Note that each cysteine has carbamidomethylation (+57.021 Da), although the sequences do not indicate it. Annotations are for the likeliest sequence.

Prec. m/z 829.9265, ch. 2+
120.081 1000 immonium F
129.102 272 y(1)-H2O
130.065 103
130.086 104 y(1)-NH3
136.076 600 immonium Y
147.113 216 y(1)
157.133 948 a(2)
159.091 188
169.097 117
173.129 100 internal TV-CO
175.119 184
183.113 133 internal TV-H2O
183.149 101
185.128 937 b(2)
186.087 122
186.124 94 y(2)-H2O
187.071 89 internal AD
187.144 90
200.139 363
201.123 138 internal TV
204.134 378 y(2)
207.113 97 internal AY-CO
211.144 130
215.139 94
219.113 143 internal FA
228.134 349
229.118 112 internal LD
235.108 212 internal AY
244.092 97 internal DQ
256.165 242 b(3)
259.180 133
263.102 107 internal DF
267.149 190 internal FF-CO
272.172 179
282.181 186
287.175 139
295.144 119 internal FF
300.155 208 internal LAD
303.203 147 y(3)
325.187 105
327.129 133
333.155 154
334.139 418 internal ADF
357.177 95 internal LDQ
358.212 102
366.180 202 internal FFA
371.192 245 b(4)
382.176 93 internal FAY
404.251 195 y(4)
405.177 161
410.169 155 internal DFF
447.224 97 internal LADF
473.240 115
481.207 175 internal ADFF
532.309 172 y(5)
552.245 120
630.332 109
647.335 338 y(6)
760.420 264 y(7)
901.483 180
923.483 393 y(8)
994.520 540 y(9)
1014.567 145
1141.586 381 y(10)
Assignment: ALADFFAYLDQTVGK, very strong, 99%
Modified residues: none | Precursor error: +2.0 ppm | Explained intensity: 73% | Precursor neutral mass: 1657.838 Da | Order taken from the database: A1-L2

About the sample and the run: Digestion of the proteins employed trypsin. Precursors were fragmented using HCD; instrument: Q Exactive.